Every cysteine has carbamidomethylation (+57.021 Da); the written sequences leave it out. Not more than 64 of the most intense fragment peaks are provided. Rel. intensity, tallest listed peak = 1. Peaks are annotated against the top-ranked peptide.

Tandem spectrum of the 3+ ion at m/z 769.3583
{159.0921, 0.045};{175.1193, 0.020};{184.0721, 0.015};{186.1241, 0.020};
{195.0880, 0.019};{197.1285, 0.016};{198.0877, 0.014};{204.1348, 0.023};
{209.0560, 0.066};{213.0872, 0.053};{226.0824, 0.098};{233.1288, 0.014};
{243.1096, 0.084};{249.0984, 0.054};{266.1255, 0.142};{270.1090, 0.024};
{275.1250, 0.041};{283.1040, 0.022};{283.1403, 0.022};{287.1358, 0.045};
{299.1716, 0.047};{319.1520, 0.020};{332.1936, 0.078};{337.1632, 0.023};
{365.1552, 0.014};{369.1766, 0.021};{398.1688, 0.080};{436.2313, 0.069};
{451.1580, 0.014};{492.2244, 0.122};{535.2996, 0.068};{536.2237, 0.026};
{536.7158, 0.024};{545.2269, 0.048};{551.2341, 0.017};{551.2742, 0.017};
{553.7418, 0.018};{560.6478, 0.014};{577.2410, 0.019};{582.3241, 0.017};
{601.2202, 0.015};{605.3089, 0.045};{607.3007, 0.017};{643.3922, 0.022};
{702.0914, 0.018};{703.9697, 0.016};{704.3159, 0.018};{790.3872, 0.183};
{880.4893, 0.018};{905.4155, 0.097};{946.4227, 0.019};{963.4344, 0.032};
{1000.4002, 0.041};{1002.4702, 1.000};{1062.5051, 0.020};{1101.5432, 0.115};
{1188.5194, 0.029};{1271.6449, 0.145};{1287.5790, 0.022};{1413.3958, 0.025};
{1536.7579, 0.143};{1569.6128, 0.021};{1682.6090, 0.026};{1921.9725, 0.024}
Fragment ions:
204.13 y2 +GK
332.19 y4 +GA
492.22 y5 +C
605.31 y6 +L
790.39 y8 +GQ
905.42 y9 +D
1002.47 y10 +P
1101.54 y11 +V
551.27 y11++
1271.64 y13 +AV
1536.76 y15 +HQ
243.11 b2 +NQ
553.74 b11++
186.12 y2-H2O
226.08 b2-NH3
283.10 b3-NH3
545.23 b11-NH3++
1188.52 b12-NH3
1287.58 b13-NH3
197.13 internal-VP
213.09 internal-PD
266.13 internal-HQ
270.11 internal-PDG
299.17 internal-QAV
337.16 internal-HQA
369.18 internal-VPDG
398.17 internal-PDGQ
436.23 internal-HQAV
Putative peptide: NQGNANGNHQAVVPDGQLCGAGK - 0.90
Molecular formula: C92H148N34O34S
Monoisotopic mass: 2305.0618 Da
Bond coverage: 12 of 22
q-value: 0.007
Protein: Chitin-binding protein CbpD (cbpD, Q9I589)
Position in protein: 71-93
Species: Pseudomonas aeruginosa
Termini: one end was not made by the enzyme
Stretches of unproven order: N1-Q2, G3-N8, H9-Q10, G16-Q17, G20-A21, G22-K23

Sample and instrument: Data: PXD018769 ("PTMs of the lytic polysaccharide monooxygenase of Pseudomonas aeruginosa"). The sample analysed here came from Pseudomonas aeruginosa. Conditions of this sample: material: purified CbpD protein. Peptides were produced with trypsin as the protease. MS instrument: Q Exactive.